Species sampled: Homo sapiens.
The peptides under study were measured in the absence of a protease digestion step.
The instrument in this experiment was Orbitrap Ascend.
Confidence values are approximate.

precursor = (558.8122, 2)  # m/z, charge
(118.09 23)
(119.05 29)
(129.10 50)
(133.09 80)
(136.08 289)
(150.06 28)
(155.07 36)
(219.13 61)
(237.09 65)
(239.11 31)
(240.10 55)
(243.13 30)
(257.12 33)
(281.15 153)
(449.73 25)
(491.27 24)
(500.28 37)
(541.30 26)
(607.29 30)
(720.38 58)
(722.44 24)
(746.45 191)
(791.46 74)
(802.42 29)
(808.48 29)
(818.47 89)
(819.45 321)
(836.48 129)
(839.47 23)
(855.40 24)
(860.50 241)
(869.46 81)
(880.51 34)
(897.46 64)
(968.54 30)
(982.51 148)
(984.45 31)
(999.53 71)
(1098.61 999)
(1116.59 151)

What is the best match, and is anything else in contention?
- QQNPRLVYV (confidence 0.99)

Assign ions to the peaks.
y1 118.09, immonium Y 136.08, b2-H2O 239.11, b2-NH3 240.10, b2 257.12, y2 281.15, b8-H2O 2+ 491.27, b8 2+ 500.28, b5-NH3 607.29, b6-NH3 720.38, y6 746.45, a7 808.48, b7-H2O 818.47, b7-NH3 819.45, b7 836.48, y7 860.50, b8-NH3 982.51, b8 999.53

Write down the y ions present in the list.
y1, y2, y6 and y7.